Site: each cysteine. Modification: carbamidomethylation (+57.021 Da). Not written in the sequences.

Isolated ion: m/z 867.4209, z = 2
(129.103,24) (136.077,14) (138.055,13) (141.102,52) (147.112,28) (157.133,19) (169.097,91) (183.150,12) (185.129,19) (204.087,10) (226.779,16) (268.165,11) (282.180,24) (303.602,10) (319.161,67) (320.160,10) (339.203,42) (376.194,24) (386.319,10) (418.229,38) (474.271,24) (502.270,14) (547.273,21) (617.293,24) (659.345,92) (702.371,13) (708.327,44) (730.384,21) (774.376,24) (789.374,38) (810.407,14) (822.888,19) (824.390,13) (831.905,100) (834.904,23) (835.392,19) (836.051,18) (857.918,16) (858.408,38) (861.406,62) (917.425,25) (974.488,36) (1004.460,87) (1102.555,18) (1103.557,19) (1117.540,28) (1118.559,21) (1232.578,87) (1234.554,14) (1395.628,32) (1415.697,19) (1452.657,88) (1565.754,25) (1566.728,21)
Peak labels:
147.112: y1 +K
319.161: y3 +GD
418.229: y4 +V
547.273: y5 +E
789.374: y7 +NQ
917.425: y8 +Q
1004.460: y9 +S
1117.540: y10 +L
1232.578: y11 +D
1395.628: y12 +Y
1452.657: y13 +G
1565.754: y14 +L
831.905: y15^2 +P
169.097: b2 +AP
282.180: b3 +L
339.203: b4 +G
502.270: b5 +Y
617.293: b6 +D
730.384: b7 +L
1415.697: b13
129.103: y1-H2O
774.376: y14-H2O^2
822.888: y15-H2O^2
141.102: a2
474.271: a5
858.408: parent-H2O^2
268.165: PLG internal
659.345: PLGYDL internal
136.077: imm(Y)
Possible sequences:
1. APLGYDLSQNQEVGDK - 0.99
Modified residues: none; Bond coverage: 13 of 15; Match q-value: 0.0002; From protein: Dolichyl-diphosphooligosaccharide--protein glycosyltransferase subunit STT3A (WBGene00282031, A0A2A6C579); Protein positions: 788-803

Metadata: The study's record names Caenorhabditis briggsae and Pristionchus pacificus. Sample details: material: whole animals (gravid adults); genotype: wild type; treatment: IgG control (rabbit IgG); time: adult; extract: immunoprecipitation. Enzyme: trypsin. The fragmentation method was HCD, and the measurements were made on Q Exactive Plus.